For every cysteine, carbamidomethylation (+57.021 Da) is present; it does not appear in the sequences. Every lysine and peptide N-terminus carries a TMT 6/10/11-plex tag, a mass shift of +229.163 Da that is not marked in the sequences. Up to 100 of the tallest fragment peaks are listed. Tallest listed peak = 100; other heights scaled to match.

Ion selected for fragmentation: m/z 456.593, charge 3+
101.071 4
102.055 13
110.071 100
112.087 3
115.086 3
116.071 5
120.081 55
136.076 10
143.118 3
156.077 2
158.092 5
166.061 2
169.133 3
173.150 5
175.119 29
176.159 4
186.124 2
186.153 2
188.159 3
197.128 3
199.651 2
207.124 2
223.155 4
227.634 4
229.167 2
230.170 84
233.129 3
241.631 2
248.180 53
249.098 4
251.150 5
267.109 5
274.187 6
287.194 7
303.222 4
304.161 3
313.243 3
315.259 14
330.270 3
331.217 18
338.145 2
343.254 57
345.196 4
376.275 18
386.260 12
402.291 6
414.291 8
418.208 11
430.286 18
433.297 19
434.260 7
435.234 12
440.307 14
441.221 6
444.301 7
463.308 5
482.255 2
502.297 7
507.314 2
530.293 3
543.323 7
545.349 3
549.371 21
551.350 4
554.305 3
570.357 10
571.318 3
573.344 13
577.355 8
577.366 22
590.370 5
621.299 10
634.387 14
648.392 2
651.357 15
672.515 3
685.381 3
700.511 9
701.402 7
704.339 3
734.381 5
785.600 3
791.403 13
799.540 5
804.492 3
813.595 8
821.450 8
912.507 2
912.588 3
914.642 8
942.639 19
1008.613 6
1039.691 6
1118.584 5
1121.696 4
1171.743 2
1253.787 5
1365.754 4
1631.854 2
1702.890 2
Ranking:
  LPHGLGEPYR [very high, 99%]
Modifications: only the fixed ones
Molecular formula: C60[13C]4H99N16[15N]O16
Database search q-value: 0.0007
Protein match: TSC22 domain family protein 4 (TSC22D4, Q9Y3Q8)
Position in protein: 77-86
Neutral mass: 1366.757 Da
Order not shown by the fragments: P8-Y9
Peak annotations: 175.12 = y(1) | 435.23 = y(3) | 621.30 = y(5) | 734.38 = y(6) | 791.40 = y(7) | 343.25 = b(1) | 440.31 = b(2) | 577.37 = b(3) | 634.39 = b(4) | 804.49 = b(6) | 158.09 = y(1)-17 | 418.21 = y(3)-17 | 315.26 = a(1) | 549.37 = a(3) | 102.06 = immonium E | 110.07 = immonium H | 112.09 = immonium R-17 | 136.08 = immonium Y | 230.17 = tag ion

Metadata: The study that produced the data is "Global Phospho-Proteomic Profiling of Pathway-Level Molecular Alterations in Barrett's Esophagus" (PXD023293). Species of origin: Homo sapiens. Enzyme: trypsin. Source instrument: Q Exactive HF-X. Fragments with a clear isotope pattern were recalculated as singly charged ions.